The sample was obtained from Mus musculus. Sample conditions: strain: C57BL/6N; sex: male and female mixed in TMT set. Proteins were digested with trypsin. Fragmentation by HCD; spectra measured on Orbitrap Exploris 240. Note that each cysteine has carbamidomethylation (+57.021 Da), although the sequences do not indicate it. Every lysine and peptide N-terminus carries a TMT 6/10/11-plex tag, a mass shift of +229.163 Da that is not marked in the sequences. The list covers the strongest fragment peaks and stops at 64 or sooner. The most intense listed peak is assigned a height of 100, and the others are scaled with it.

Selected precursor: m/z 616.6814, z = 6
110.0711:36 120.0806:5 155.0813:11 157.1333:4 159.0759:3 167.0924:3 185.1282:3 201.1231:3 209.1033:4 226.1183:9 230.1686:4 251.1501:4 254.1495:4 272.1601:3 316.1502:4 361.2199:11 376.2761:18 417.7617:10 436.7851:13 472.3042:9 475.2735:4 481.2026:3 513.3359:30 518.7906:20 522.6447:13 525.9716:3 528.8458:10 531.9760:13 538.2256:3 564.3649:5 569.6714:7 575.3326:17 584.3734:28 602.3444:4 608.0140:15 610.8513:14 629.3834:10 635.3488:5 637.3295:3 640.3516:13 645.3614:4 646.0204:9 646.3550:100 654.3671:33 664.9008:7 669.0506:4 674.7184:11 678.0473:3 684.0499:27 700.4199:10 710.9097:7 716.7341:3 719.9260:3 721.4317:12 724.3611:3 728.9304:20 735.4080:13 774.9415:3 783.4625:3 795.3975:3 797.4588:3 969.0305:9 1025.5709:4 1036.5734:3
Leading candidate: no peptide assigned